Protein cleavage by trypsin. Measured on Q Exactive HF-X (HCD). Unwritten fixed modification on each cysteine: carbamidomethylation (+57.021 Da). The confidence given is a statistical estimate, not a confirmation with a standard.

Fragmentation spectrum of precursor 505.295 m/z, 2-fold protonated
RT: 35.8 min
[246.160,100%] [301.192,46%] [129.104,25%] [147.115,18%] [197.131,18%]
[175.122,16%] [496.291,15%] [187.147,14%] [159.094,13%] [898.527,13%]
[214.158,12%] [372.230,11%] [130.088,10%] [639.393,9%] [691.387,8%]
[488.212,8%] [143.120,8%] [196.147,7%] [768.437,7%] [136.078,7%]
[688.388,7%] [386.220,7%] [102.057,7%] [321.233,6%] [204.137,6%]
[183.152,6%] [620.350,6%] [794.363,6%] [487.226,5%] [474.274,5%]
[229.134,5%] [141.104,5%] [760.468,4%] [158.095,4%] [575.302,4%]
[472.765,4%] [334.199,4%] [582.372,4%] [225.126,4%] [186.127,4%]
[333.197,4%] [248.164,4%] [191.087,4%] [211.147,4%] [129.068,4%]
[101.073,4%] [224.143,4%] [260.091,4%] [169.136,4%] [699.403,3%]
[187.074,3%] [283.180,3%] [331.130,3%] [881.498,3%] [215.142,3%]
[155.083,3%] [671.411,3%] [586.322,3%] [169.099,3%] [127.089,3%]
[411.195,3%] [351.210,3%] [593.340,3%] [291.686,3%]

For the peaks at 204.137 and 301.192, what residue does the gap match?
It works out to 97.055, which fits proline (P) (residue mass 97.053).

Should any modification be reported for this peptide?
None to report.

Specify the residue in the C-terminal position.
K = lysine.

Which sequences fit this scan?
#1 QIEGPLAPGK	99%

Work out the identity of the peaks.
301.19  y3
129.10  y1-H2O
147.12  y1
496.29  parent-H2O^2
214.16  a2
372.23  y4
130.09  y1-NH3
639.39  y7
691.39  b7-H2O
768.44  y8
102.06  E immonium
204.14  y2
620.35  b6-H2O
582.37  y6
225.13  b2-NH3
186.13  y2-H2O
101.07  a1
224.14  b2-H2O
283.18  y3-H2O
411.20  b4-NH3
291.69  y6^2

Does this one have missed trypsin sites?
No site was missed.

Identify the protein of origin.
Orotate phosphoribosyltransferase (pyrE, A0A1D2LXV8, Brochothrix thermosphacta), residues 107 to 116.

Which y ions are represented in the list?
y1, y2, y3, y4, y6, y7 and y8.